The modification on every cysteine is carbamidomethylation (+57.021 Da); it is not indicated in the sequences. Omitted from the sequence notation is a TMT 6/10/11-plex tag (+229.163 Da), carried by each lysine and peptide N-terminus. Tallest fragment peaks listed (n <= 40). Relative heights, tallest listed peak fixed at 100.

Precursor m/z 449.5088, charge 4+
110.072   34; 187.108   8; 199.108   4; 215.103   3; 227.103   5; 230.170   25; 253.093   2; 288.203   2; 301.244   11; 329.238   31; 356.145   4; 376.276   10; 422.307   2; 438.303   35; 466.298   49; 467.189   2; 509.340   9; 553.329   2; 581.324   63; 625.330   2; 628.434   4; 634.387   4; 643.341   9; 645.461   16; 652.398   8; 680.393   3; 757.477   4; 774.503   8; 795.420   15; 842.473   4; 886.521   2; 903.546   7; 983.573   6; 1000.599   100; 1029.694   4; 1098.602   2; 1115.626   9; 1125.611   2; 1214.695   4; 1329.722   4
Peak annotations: 1000.599 y6 | 581.324 b3 | 466.298 b2 | 438.303 a2 | 110.072 imm. H | 329.238 b1 | 230.170 cleaved tag | 645.461 y3 | 795.420 b5 | 301.244 a1 | 376.276 y1 | 1115.626 y7 | 652.398 a4 | 187.108 int. DV-CO | 774.503 y4 | 903.546 y5 | 983.573 y6-NH3 | 227.103 int. PE | 1329.722 y9 | 199.108 int. PE-CO | 628.434 y3-NH3 | 757.477 y4-NH3 | 1214.695 y8 | 356.145 int. PEE | 680.393 b4 | 215.103 int. DV | 553.329 a3 | 253.093 int. HD | 886.521 y5-NH3 | 1098.602 y7-NH3 | 625.330 int. PEELR | 467.189 int. HDVD
Possible peptides:
* VHDVDPEELRK | near certain
PTMs: only the fixed ones; Intensity explained: 93%; Observed mass: 1794.006 Da

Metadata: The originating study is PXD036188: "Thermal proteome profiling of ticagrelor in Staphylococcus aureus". Taxonomy: Staphylococcus aureus. Conditions of this sample: tmt mix: ticagrelor doses and temperatures (2D thermal proteome profiling). Proteins were digested with trypsin. The measurements were made on Q Exactive.